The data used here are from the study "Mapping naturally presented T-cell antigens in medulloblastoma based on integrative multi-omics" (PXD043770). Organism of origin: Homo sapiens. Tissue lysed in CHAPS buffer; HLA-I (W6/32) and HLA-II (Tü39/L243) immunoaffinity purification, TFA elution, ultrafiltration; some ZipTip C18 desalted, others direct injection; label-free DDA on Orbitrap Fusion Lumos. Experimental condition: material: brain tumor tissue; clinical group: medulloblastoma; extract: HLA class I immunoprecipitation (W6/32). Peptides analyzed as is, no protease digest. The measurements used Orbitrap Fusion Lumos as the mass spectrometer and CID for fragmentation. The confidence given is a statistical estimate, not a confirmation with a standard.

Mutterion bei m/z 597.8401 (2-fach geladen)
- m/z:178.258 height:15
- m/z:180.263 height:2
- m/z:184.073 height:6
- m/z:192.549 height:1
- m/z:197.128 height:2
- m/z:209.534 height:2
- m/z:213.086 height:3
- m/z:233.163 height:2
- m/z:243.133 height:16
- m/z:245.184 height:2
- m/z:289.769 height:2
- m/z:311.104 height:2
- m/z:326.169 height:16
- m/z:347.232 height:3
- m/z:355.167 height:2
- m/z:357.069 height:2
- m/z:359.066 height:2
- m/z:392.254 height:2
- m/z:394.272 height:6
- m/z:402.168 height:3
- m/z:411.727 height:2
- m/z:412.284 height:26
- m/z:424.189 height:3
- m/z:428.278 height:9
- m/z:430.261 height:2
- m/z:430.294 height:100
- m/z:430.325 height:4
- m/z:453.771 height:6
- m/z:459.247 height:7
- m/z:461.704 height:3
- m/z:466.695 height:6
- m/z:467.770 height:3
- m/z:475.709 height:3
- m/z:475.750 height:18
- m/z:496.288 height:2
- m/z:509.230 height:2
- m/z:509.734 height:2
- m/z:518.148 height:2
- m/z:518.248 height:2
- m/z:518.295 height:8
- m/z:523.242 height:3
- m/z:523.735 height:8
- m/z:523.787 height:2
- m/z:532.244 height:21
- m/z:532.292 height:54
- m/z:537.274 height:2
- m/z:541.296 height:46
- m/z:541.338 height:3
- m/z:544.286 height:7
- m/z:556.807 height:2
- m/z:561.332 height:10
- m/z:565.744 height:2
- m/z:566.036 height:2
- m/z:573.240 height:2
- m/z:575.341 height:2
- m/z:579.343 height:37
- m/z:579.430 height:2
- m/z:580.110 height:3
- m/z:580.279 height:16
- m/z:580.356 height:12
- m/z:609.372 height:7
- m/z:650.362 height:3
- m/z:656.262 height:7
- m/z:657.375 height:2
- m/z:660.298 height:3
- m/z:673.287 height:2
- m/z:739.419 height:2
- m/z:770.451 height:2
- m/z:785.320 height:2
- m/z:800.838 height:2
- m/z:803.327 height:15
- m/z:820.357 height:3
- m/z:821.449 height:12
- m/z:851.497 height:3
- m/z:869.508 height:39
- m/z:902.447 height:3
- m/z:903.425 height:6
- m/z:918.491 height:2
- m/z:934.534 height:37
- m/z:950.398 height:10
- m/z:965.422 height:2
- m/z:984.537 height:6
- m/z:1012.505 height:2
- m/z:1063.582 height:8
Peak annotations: 243.133 y2-H2O, 326.169 b3, 467.770 b8²⁺, 496.288 internal PREL, 532.292 b9²⁺, 541.296 y9²⁺, 609.372 internal PRELI, 821.449 b7, 851.497 y7-H2O, 869.508 y7, 934.534 b8, 984.537 y8, 1063.582 b9
Interpretation: LPDPRELIEI
Posterior probability: 0.99
PTMs: none; Formula: C54H91N13O17; Calculated mass: 1193.6656 Da; Protein: Golgi-specific brefeldin A-resistance guanine nucleotide exchange factor 1 (GBF1, Q92538); Position in protein: 688-697; Taxon: Homo sapiens; Observed mass: 1193.666 Da; Stretches of unproven order: P4-L7